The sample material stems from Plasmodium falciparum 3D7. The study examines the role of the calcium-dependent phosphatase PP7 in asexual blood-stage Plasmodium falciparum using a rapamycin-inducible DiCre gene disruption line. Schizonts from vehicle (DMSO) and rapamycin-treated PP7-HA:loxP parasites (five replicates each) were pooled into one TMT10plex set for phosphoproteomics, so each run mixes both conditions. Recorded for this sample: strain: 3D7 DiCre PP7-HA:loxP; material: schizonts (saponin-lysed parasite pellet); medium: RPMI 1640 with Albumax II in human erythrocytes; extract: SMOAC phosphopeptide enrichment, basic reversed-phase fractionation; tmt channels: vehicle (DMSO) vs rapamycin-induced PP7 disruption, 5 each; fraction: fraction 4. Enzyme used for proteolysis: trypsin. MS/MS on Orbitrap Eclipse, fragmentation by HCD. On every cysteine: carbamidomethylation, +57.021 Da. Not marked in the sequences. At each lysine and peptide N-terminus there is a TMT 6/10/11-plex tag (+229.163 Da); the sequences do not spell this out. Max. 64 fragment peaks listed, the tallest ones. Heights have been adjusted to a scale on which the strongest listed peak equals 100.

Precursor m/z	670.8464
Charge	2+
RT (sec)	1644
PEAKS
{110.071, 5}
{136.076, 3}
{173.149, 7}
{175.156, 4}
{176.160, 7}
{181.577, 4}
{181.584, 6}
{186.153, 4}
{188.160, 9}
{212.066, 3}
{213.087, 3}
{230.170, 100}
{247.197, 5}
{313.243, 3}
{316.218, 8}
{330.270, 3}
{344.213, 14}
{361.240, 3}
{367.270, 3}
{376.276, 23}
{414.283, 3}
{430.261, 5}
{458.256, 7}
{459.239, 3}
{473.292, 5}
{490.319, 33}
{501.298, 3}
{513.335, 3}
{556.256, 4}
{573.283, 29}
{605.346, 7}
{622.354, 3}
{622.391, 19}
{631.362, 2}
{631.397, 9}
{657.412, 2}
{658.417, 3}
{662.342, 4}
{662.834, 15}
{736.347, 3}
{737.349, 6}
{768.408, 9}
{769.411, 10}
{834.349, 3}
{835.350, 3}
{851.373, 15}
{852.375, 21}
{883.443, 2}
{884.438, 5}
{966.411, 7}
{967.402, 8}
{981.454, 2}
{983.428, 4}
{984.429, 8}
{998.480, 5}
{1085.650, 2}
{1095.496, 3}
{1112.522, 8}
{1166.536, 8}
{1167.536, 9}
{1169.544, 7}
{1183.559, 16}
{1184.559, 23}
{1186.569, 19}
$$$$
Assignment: NNDYDNK
ID confidence: very high
Mods: only the fixed ones | Calculated mass: 1339.6774 Da | Intensity explained: 46% | Cleavages seen: 6 of 6 | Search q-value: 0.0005 | Protein's organism: Plasmodium falciparum | Neutral mass: 1339.678 Da
What each peak is: 136.076 (immonium Y); 230.170 (tag ion); 316.218 (a1); 344.213 (b1); 376.276 (y1); 430.261 (a2); 458.256 (b2); 473.292 (y2-NH3); 490.319 (y2); 556.256 (b3-NH3); 573.283 (b3); 605.346 (y3); 736.347 (b4); 768.408 (y4); 834.349 (b5-NH3); 851.373 (b5); 883.443 (y5)